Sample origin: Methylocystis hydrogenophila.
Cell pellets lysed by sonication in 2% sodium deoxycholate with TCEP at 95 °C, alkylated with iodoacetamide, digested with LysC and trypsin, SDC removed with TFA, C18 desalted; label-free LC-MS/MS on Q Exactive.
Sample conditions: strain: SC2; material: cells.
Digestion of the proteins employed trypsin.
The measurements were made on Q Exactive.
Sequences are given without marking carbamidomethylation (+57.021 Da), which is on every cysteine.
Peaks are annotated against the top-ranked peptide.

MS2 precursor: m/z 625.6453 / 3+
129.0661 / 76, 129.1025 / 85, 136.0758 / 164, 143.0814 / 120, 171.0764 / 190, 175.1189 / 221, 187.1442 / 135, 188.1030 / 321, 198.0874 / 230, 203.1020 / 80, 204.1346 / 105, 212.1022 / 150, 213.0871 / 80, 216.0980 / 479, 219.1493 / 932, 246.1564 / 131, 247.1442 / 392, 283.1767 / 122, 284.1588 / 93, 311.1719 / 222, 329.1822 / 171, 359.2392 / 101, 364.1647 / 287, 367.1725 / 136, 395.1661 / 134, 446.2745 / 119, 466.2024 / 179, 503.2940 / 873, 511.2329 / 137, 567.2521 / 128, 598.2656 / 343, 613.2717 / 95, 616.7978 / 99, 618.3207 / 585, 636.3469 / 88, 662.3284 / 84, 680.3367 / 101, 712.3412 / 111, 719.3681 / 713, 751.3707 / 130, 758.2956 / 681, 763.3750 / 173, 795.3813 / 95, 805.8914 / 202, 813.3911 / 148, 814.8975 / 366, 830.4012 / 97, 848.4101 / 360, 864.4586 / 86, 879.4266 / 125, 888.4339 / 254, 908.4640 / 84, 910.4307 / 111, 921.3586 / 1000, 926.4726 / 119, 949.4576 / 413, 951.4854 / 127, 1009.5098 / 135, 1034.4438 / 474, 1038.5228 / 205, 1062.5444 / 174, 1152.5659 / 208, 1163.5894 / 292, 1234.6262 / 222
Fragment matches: y1 = 175.12; a2 = 219.15; y2 = 246.16; b2 = 247.14; int(GSIA) = 329.18; y3 = 359.24; int(GHAT) = 367.17; int(AEGH) = 395.17; y4 = 446.27; y5 = 503.29; y6 = 618.32; b7 = 712.34; y7 = 719.37; b8-H2O = 795.38; y16-H2O++ = 805.89; b8 = 813.39; y16++ = 814.90; y8-H2O = 830.40; y8 = 848.41; y17-H2O++ = 879.43; y17++ = 888.43; b9-H2O = 908.46; b9 = 926.47; y9 = 949.46; b10-H2O = 1009.51; y10 = 1062.54; y11 = 1163.59; y12 = 1234.63
What it could be:
1. VFAEGHATLTETDGSIAR, 0.99
Cleavages seen: 14 of 17
Observed mass: 1873.914 Da